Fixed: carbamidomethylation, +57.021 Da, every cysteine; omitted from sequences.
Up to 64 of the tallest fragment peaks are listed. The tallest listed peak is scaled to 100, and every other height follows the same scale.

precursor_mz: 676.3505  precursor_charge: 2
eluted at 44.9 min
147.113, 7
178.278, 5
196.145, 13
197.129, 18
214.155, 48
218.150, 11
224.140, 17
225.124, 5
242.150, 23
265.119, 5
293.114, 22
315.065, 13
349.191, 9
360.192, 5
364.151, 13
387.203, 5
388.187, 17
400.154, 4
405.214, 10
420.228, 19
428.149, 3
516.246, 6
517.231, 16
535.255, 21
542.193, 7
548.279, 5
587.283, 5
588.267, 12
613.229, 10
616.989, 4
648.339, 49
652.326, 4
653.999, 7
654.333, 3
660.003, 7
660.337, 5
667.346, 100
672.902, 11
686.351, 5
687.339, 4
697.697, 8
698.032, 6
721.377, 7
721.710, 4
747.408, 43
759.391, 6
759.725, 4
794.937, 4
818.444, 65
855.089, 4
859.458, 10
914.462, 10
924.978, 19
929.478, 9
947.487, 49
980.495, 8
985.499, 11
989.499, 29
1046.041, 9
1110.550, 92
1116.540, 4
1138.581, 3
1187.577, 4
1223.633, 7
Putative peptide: QLYEAVLDAMAK (very high, 99%)
Modifications: none
Elemental formula: C60H98N14O19S
Error: +0.8 ppm
Intensity explained: 74%
Bonds covered: 11 of 11
Assigned peaks: {"147.11": "y1", "214.16": "a2", "218.15": "y2", "224.14": "b2-H2O", "225.12": "b2-NH3", "242.15": "b2", "265.12": "internal YE-CO", "293.11": "internal YE", "349.19": "y3", "364.15": "internal YEA", "387.20": "b3-H2O", "388.19": "b3-NH3", "405.21": "b3", "420.23": "y4", "516.25": "b4-H2O", "517.23": "b4-NH3", "535.26": "y5", "587.28": "b5-H2O", "588.27": "b5-NH3", "648.34": "y6", "667.35": "precursor-H2O++", "686.35": "b6-H2O", "687.34": "b6-NH3", "747.41": "y7", "818.44": "y8", "914.46": "b8-H2O", "929.48": "y9-H2O", "947.49": "y9", "985.50": "b9-H2O", "1110.55": "y10", "1116.54": "b10-H2O", "1187.58": "b11-H2O", "1223.63": "y11"}

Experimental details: The study covers Homo sapiens and Mus musculus. Experimental condition: genotype: JMJD5 wild type. Protease used: trypsin. Acquisition: HCD on Orbitrap Fusion Lumos.